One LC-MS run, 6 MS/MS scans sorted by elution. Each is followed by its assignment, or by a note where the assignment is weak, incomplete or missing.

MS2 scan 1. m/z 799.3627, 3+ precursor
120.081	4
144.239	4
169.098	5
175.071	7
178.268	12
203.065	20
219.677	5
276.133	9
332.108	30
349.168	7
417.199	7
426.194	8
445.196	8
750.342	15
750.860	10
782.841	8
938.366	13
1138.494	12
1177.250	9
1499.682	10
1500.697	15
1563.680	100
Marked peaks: [(349.168, "y(3) +SDK"), (938.366, "y(7)"), (1138.494, "y(9) +TV"), (1563.680, "y(13)"), (203.065, "b(2) +SD"), (332.108, "b(3) +E"), (445.196, "b(4) +L"), (1499.682, "y(13)-CH4SO"), (175.071, "a(2)"), (417.199, "a(4)"), (169.098, "PA internal"), (276.133, "FAG internal"), (426.194, "PAEQ internal"), (120.081, "F immonium"), (1500.697, "y(13)-CH4SO isotope")]
Hits:
* SDELFAGLPAEQTVW[Dioxidation]M[Oxidation]SHSDK, speculative

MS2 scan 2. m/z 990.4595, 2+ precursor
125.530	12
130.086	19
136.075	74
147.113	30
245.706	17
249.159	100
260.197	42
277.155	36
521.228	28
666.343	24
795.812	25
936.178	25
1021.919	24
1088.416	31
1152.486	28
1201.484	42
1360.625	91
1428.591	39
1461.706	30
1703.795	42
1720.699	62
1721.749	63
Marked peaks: [(147.113, "y(1) +K"), (260.197, "y(2) +I"), (666.343, "y(5) +NYE"), (1360.625, "y(11)"), (1703.795, "y(14) +EDV"), (277.155, "b(2) +YL"), (521.228, "b(4) +ED"), (1088.416, "b(9)"), (1201.484, "b(10) +I"), (1428.591, "b(12) +IN"), (1720.699, "b(14) +YE"), (130.086, "y(1)-NH3"), (249.159, "a(2)"), (136.075, "Y immonium")]
Hits:
* YLEDVSDEDIINYEIK with a sodium ion in place of a proton (+21.982 Da); the site is not settled, good
Taxon: Staphylococcus aureus

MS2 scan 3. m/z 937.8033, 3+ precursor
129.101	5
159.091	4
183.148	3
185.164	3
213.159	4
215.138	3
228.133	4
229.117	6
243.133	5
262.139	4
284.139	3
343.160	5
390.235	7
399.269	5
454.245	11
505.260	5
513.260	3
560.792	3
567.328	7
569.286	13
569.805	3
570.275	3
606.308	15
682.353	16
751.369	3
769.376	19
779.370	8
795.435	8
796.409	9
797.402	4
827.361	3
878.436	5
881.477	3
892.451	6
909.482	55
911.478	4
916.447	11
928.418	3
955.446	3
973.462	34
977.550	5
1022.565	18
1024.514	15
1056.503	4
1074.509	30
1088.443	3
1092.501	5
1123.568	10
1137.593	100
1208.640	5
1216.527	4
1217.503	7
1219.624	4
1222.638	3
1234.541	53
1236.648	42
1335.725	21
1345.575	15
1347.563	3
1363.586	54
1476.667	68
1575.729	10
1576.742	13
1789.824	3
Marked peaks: [(262.139, "y(2) +DK"), (390.235, "y(3) +K"), (505.260, "y(4) +D"), (606.308, "y(5) +T"), (769.376, "y(6) +Y"), (916.447, "y(7) +F"), (973.462, "y(8) +G"), (1074.509, "y(9) +T"), (1234.541, "y(10) +C[Carbamidomethyl]"), (1363.586, "y(11) +E"), (1476.667, "y(12) +L"), (1575.729, "y(13) +V"), (1789.824, "y(15) +DV"), (567.328, "b(4)"), (682.353, "b(5) +D"), (795.435, "b(6) +L"), (909.482, "b(7) +N"), (1022.565, "b(8) +I"), (1137.593, "b(9) +D"), (1236.648, "b(10) +V"), (1335.725, "b(11) +V"), (129.101, "y(1)-H2O"), (751.369, "y(6)-H2O"), (955.446, "y(8)-H2O"), (1056.503, "y(9)-H2O"), (1216.527, "y(10)-H2O"), (1217.503, "y(10)-NH3"), (1345.575, "y(11)-H2O"), (779.370, "y(13)-H2O^2"), (892.451, "b(7)-NH3"), (560.792, "b(9)-NH3^2"), (1219.624, "b(10)-NH3"), (185.164, "VL-CO internal"), (213.159, "VL internal"), (215.138, "LE-CO internal"), (228.133, "LN internal"), (229.117, "DL internal"), (243.133, "LE internal"), (284.139, "PW internal"), (343.160, "DLN internal"), (159.091, "W immonium"), (1576.742, "y(13) isotope")]
Hits:
* [Acetyl]-LPWKDLNIDVVLEC[Carbamidomethyl]TGFYTDKDK, good
Precursor mass error: +1.6 ppm

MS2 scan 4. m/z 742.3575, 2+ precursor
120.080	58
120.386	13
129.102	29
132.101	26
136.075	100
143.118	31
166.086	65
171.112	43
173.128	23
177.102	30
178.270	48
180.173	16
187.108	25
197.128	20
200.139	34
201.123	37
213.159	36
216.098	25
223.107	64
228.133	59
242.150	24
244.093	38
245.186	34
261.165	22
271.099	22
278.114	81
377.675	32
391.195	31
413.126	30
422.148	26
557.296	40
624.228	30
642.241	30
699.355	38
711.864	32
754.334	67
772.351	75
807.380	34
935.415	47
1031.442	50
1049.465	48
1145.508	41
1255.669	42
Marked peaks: [(166.086, "y(1) +F"), (223.107, "y(2) +G"), (244.093, "b(2) +QD"), (772.351, "b(8)"), (935.415, "b(9) +Y"), (1049.465, "b(10) +N"), (413.126, "b(4)-NH3"), (642.241, "b(7)-NH3"), (754.334, "b(8)-H2O"), (1031.442, "b(10)-H2O"), (1145.508, "b(11)-NH3"), (216.098, "a(2)"), (200.139, "NI-CO internal"), (213.159, "IV internal"), (228.133, "NI internal"), (278.114, "YN internal"), (120.080, "F immonium"), (136.075, "Y immonium")]
Hits:
* QDDAAGTLYNIVGF, good
Precursor mass error: +0.9 ppm; Taxon: Staphylococcus aureus

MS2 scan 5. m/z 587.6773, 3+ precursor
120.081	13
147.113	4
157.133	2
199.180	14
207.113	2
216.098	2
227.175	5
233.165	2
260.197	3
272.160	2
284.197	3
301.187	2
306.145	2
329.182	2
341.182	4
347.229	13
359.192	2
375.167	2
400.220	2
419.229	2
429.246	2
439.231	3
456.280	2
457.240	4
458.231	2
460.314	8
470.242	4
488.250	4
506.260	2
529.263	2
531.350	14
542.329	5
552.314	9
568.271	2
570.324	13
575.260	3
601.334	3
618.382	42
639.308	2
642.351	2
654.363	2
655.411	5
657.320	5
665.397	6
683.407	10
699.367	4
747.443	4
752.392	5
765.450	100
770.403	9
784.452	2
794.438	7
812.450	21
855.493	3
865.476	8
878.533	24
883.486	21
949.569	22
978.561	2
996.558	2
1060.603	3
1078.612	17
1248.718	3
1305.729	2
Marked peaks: [(147.113, "y(1) +K"), (260.197, "y(2) +I"), (347.229, "y(3) +S"), (460.314, "y(4) +L"), (531.350, "y(5) +A"), (618.382, "y(6) +S"), (765.450, "y(7) +F"), (878.533, "y(8) +I"), (949.569, "y(9) +A"), (1078.612, "y(10) +E"), (1248.718, "y(12) +GI"), (1305.729, "y(13) +G"), (227.175, "b(2) +LL"), (284.197, "b(3) +G"), (456.280, "b(5) +AT"), (570.324, "b(7) +GG"), (683.407, "b(8) +I"), (812.450, "b(9) +E"), (883.486, "b(10) +A"), (747.443, "y(7)-H2O"), (1060.603, "y(10)-H2O"), (552.314, "b(7)-H2O"), (665.397, "b(8)-H2O"), (794.438, "b(9)-H2O"), (865.476, "b(10)-H2O"), (978.561, "b(11)-H2O"), (199.180, "a(2)"), (542.329, "a(7)"), (655.411, "a(8)"), (784.452, "a(9)"), (855.493, "a(10)"), (216.098, "TGG internal"), (272.160, "SAL internal"), (306.145, "FSA internal"), (329.182, "TGGI internal"), (359.192, "SALS internal"), (419.229, "AIFS internal"), (120.081, "F immonium")]
Hits:
* LLGATGGIEAIFSALSIK, firm
Precursor mass error: +1.0 ppm

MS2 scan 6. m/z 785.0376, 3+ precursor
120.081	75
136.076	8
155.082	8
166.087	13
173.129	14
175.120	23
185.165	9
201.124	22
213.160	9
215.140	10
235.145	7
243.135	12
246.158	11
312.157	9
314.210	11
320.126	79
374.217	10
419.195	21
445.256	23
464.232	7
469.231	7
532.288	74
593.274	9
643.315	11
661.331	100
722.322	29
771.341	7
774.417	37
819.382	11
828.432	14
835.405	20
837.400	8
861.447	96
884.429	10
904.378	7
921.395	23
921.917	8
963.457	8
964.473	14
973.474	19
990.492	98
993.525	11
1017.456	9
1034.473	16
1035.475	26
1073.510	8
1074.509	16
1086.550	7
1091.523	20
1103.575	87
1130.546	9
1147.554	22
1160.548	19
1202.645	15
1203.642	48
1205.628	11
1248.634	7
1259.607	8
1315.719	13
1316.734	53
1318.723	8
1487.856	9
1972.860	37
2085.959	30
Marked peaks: none made
Hits: no confident match

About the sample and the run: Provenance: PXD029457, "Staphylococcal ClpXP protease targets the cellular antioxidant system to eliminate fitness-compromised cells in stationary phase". The sample derives from Staphylococcus aureus. Cleavage enzyme: trypsin. The peptides were measured on Orbitrap Fusion Lumos.